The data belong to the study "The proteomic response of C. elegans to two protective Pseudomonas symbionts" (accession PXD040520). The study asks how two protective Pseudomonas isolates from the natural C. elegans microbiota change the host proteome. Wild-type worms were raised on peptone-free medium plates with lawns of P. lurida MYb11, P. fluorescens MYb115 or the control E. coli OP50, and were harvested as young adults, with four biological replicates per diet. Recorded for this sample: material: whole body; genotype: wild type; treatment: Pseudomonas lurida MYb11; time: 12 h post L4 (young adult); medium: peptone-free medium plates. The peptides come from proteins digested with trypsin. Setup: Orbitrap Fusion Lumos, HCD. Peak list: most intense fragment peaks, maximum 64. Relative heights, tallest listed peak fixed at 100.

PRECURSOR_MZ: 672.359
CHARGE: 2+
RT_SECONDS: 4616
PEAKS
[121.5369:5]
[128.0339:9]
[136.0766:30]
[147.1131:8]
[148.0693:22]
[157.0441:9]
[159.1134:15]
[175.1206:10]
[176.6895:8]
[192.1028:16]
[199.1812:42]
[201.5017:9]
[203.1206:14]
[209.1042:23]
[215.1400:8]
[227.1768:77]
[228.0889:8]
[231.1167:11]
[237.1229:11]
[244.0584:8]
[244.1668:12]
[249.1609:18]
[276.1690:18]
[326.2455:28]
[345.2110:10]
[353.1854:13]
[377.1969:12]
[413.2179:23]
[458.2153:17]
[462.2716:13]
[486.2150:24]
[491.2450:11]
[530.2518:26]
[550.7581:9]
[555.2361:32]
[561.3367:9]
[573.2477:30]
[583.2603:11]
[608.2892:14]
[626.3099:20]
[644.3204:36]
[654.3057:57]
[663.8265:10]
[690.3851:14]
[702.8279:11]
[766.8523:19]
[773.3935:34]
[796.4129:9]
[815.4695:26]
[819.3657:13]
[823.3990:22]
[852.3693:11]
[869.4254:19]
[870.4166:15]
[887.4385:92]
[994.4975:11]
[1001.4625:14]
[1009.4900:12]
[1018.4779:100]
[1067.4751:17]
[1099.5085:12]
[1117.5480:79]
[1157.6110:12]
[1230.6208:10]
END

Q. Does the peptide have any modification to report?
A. Modifications to report: none.

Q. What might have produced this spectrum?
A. ILVMNTPQANSR
Confidence: 99%
Also possible: none found

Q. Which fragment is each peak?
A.
* 175.12 = y1
* 773.39 = y7
* 887.44 = y8
* 1018.48 = y9
* 1117.55 = y10
* 227.18 = b2
* 326.25 = b3
* 869.43 = y8-H2O
* 870.42 = y8-NH3
* 199.18 = a2

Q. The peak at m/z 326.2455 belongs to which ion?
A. m/z 326.2455 is assigned as b3, that is, the first 3 residues (ILV), charge 1+.

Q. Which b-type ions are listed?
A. b2 and b3.